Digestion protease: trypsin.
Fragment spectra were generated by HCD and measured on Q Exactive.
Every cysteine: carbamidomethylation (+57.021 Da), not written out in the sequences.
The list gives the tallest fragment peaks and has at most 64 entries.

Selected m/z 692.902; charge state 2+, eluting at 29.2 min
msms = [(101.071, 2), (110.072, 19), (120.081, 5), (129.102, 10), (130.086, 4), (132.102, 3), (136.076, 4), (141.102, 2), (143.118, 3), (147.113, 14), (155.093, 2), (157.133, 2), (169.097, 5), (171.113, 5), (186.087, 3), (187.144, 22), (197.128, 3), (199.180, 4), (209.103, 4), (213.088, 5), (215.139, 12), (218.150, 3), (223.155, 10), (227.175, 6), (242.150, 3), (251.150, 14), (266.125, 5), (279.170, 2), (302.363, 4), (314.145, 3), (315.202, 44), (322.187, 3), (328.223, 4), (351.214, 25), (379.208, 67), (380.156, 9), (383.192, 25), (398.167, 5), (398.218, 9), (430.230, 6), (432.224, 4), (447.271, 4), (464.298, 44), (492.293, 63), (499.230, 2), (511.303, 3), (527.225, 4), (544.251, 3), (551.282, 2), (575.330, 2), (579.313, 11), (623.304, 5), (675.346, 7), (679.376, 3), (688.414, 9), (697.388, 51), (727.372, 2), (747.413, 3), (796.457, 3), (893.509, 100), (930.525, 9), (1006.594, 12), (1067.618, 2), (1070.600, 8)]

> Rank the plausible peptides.
LGAHIPVPGLDPAK - 0.99

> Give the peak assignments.
imm H	110.072
y1-H2O	129.102
y1-NH3	130.086
int. PA-CO	141.102
a2	143.118
y1	147.113
int. PA	169.097
b2	171.113
int. PV	197.128
int. AH	209.103
int. DP	213.088
y2	218.150
int. HI-CO	223.155
b3	242.150
int. HI	251.150
int. GAH	266.125
y3	315.202
int. AHI	322.187
a4	351.214
b4	379.208
int. PGLD	383.192
y4	430.230
int. HIPV	447.271
a5	464.298
b5	492.293
int. PGLDPA	551.282
b12-H2O(2+)	575.330
int. PVPGLD	579.313
y7-H2O	679.376
b7	688.414
y7	697.388
y8	796.457
y9	893.509
y10	1006.594
b11	1070.600

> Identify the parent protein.
Protein translocase subunit SecY (secY, A0A2S6FBB3), residues 36 to 49.